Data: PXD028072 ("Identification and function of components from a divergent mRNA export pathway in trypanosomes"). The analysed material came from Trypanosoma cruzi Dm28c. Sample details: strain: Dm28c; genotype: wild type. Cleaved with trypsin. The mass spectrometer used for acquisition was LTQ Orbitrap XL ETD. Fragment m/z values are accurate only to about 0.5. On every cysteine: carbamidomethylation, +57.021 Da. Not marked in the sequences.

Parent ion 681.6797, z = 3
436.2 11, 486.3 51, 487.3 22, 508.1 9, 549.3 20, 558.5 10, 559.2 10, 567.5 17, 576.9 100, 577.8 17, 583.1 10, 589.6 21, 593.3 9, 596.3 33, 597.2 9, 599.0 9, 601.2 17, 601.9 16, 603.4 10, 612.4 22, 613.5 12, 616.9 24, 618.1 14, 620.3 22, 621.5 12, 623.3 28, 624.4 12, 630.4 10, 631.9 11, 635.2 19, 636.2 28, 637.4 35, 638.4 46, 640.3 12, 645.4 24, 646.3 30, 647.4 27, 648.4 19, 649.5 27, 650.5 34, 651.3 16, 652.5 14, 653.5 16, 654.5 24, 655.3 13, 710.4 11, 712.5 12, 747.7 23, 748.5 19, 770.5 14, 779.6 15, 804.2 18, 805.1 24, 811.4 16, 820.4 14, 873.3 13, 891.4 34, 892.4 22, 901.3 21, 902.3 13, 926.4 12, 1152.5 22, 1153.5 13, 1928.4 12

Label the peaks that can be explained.
486.3 (y4) | 623.3 (y5 +H) | 710.4 (y6 +S) | 811.4 (y7 +T) | 926.4 (y8 +D) | 1152.5 (y10 +PE) | 576.9 (y10^2) | 612.4 (y11^2 +A) | 712.5 (y13^2 +EA) | 747.7 (y14^2 +A) | 804.2 (y15^2 +L) | 901.3 (y17^2 +GH) | 436.2 (b4) | 549.3 (b5 +L) | 620.3 (b6 +A) | 820.4 (b8 +EA) | 891.4 (b9 +A) | 616.9 (b12^2 +PED) | 779.6 (b15^2 +TSH) | 770.5 (b15-H2O^2) | 603.4 (y11-H2O^2 or b6-NH3) | 873.3 (y16^2 or b9-H2O) | 487.3 (y4 13C) | 621.5 (b6 13C) | 624.4 (y5 13C) | 892.4 (b9 13C) | 1153.5 (y10 13C)

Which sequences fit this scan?
- LQGHLAEAAPEDTSHPTLR, probability 99%

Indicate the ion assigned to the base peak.
What appears at m/z 576.9 is y10^2, namely the last 10 residues (PEDTSHPTLR), charge 2+.